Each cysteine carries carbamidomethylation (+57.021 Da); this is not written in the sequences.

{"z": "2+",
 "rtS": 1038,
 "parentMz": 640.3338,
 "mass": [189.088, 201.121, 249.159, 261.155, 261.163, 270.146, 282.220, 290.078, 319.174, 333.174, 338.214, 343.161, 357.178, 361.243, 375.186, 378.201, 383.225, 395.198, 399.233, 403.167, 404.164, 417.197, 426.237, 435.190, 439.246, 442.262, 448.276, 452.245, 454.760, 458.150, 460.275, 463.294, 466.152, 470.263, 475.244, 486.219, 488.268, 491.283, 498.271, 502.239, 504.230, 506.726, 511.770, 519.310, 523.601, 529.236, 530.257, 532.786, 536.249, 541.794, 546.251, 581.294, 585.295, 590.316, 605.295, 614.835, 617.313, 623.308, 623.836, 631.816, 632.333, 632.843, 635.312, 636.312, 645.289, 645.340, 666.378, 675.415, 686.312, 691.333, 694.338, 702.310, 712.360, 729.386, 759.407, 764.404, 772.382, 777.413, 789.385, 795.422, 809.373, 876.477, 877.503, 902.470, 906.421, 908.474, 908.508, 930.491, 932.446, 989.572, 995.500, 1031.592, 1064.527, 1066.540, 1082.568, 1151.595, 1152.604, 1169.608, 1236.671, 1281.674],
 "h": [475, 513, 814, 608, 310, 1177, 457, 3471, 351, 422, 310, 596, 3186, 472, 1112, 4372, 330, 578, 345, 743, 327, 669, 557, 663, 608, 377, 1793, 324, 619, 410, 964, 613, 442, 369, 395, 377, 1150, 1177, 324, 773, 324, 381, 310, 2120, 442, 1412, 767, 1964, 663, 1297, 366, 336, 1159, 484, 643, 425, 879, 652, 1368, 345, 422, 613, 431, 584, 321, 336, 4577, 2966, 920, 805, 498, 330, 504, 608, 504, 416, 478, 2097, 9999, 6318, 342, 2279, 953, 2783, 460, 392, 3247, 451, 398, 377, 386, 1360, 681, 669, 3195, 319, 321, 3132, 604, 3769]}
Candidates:
#1 TLYIPSSAWNK: 90%
Molecular formula: C60H90N14O17
Precursor error: -6.1 ppm
Bonds covered: 3 of 10
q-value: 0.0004
Labelled peaks:
789.39	y7
378.20	b3
902.47	y8
491.28	b4
261.16	y2
395.20	y7++
631.82	parent-NH3++
581.29	y10-NH3++

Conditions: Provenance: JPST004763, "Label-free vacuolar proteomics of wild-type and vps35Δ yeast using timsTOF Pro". This one is from Saccharomyces cerevisiae. Vacuoles were isolated from wild-type and vps35 deletion Saccharomyces cerevisiae grown to stationary phase and analysed by label-free proteomics. The aim was to identify retromer cargoes that accumulate in vacuoles when the retromer subunit Vps35 is missing. Conditions of this sample: strain: BY4741; material: isolated vacuoles; genotype: vps35 deletion; time: stationary phase. Cleaved with trypsin. The measurements were made on timsTOF Pro.